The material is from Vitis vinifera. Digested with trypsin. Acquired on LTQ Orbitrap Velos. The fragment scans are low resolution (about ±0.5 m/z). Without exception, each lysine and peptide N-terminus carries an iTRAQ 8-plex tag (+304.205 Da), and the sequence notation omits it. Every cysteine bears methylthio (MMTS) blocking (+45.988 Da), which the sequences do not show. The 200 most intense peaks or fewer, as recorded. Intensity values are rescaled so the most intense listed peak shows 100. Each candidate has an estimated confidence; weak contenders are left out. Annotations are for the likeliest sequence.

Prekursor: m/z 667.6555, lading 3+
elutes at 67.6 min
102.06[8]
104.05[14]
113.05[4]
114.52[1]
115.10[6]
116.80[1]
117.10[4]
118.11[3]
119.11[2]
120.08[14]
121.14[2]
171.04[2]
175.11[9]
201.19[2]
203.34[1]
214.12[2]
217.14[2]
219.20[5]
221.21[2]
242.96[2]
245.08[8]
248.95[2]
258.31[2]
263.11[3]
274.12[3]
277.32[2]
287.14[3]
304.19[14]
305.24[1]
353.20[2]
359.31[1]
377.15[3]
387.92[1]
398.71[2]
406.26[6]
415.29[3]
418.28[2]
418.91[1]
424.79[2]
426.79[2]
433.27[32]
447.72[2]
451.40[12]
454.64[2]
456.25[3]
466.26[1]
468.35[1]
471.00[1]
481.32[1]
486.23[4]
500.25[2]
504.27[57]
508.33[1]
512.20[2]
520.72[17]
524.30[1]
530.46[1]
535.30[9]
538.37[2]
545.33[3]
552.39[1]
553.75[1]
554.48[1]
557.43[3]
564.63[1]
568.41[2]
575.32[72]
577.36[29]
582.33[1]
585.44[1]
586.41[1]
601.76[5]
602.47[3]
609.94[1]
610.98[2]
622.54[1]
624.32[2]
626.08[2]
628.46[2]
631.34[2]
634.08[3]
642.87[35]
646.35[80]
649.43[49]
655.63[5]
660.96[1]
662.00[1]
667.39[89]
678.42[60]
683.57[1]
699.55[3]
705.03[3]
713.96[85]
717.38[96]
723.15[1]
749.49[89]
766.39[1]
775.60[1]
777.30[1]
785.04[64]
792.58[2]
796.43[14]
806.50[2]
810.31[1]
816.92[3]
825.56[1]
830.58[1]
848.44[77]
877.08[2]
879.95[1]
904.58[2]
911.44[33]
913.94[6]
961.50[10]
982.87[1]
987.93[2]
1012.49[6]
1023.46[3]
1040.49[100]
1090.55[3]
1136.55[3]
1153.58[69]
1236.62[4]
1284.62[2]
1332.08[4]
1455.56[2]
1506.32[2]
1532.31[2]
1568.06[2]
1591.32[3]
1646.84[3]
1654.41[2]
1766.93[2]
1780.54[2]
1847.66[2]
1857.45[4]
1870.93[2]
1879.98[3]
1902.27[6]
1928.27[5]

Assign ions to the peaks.
175.11 y1, 304.19 y2, 433.27 y3, 217.14 y3++, 504.27 y4, 575.32 y5, 646.35 y6, 717.38 y7, 848.44 y8, 424.79 y8++, 961.50 y9, 1090.55 y10, 406.26 b1, 535.30 b2, 649.43 b3, 796.43 b4, 911.44 b5, 1040.49 b6, 520.72 b6++, 1153.58 b7, 577.36 b7++, 1284.62 b8, 642.87 b8++, 678.42 b9++, 713.96 b10++, 749.49 b11++, 785.04 b12++, 913.94 b14++, 287.14 y2-NH3, 415.29 y3-H2O, 486.23 y4-H2O, 1023.46 b6-NH3, 1136.55 b7-NH3, 705.03 b10-H2O++, 1012.49 a6, 104.05 imm M

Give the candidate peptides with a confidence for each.
TENFDELMAAAAEER
Est. probability: 0.99